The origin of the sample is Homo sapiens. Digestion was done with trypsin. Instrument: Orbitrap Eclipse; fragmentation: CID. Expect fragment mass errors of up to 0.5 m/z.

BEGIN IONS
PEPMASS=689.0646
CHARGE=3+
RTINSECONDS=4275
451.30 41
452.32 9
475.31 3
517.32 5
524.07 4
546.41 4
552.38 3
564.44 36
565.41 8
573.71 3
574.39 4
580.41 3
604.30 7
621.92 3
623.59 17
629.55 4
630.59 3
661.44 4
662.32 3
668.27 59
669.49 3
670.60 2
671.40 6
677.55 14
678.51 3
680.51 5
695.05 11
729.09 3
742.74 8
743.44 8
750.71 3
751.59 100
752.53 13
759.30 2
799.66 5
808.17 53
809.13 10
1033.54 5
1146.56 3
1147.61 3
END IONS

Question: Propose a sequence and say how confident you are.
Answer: [+304.2071]-AVANDEELNQLLK[+304.2071]
Reliability: 0.99

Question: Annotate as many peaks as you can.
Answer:
y1	451.30
y1 isotope	452.32
b2	475.31
y2	564.44
y2 isotope	565.41
b9-18^2+	621.92
y3	677.55
y3 isotope	678.51
b10^2+	695.05
b11^2+	751.59
b12^2+	808.17
b7	1033.54
b8	1146.56
b8 isotope	1147.61

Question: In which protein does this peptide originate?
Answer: Core histone macro-H2A.2 (MACROH2A2, Q9P0M6), residues 84 to 96 (shared; other genes: 1).

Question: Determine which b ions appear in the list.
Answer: b2, b7, b8, b10, b11 and b12.